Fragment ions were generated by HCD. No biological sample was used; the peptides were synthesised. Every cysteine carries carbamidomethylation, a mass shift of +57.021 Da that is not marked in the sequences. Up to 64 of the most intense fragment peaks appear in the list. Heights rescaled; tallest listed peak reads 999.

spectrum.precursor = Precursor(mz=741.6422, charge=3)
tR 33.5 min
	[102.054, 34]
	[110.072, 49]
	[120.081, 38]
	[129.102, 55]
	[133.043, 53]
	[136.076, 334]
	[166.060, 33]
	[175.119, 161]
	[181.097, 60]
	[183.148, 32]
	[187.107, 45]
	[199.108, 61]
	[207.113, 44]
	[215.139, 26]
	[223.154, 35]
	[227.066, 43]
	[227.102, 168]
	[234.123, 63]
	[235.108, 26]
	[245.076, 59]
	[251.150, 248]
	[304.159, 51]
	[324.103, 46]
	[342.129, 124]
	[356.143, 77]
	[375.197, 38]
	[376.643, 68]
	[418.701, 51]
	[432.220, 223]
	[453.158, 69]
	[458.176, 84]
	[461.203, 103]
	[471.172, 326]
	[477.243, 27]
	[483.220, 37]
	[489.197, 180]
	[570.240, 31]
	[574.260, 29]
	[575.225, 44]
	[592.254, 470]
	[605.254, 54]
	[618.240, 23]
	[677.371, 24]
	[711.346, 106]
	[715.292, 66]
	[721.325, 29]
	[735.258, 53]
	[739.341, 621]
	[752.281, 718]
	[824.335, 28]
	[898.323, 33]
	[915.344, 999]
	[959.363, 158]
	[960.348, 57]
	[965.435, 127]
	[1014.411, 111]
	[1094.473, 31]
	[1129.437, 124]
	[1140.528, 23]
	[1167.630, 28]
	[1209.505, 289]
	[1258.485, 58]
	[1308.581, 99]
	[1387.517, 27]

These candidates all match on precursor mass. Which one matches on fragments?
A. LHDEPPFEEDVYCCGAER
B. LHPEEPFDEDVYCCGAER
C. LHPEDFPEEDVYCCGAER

Answer: C
Matching the b and y ions to the spectrum gives 21 for A, 20 for B and 23 for C.

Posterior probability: 99%
Labelled peaks: 102.05 = E immonium, 110.07 = H immonium, 120.08 = F immonium, 133.04 = C(cam) immonium, 136.08 = Y immonium, 175.12 = y(1), 199.11 = internal PE-CO, 223.15 = a(2), 227.07 = internal ED-H2O, 227.10 = internal PE, 245.08 = internal ED, 251.15 = b(2), 304.16 = y(2), 324.10 = internal YC, 342.13 = internal PED, 356.14 = internal PEE, 375.20 = y(3), 376.64 = y(6)²⁺, 418.70 = b(7)²⁺, 432.22 = y(4), 458.18 = y(7)²⁺, 471.17 = internal PEED, 477.24 = b(4), 483.22 = b(8)²⁺, 489.20 = internal PEDF, 570.24 = internal PEEDV, 574.26 = b(5)-H2O, 575.23 = y(5)-NH3, 592.25 = y(5), 605.25 = b(10)²⁺, 711.35 = a(6), 715.29 = internal PEDFPE, 721.33 = b(6)-H2O, 735.26 = y(6)-NH3, 739.34 = b(6), 752.28 = y(6), 898.32 = y(7)-NH3, 915.34 = y(7), 965.44 = b(8), 1014.41 = y(8), 1094.47 = b(9), 1129.44 = y(9), 1209.51 = b(10), 1258.49 = y(10), 1308.58 = b(11), 1387.52 = y(11)